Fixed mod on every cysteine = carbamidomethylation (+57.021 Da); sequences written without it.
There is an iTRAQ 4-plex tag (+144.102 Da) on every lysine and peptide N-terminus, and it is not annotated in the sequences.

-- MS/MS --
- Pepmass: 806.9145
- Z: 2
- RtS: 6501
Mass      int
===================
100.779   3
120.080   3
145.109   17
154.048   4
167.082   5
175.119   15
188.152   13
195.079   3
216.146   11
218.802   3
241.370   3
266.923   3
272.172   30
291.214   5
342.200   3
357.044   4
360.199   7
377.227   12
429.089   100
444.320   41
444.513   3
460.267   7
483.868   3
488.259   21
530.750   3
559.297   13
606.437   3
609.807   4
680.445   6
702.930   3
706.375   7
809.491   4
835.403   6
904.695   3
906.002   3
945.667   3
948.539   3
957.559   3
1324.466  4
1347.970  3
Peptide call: ASGQAFELILS(ph)PR (prob. 0.99)
Modifications: phosphorylation on S11 | Formula: C66[13C]3H114N18[15N]O23P | Matched intensity: 40% | Backbone bonds with an ion: 7 of 12 | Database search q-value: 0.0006 | Neutral mass: 1611.814 Da | Order not shown by the fragments: S2-G3, F6-E7, L8-S11
Fragment ions: 120.080 is Imm-F | 145.109 is intact tag | 175.119 is y1 | 188.152 is a1 | 216.146 is b1 | 272.172 is y2 | 360.199 is b3 | 460.267 is a4 | 488.259 is b4 | 559.297 is b5 | 680.445 is y6-H3PO4 | 809.491 is y7-H3PO4 | 835.403 is b7

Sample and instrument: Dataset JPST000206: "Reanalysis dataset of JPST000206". The sample under study is from Homo sapiens. Sample conditions: strain: HCT116; material: cells; extract: IMAC phosphopeptide enrichment; itraq mix: metastatic clone (116, 117) and non-metastatic parent clone (114, 115). Enzymatic digestion was performed using trypsin. Spectrometer: LTQ Orbitrap Velos.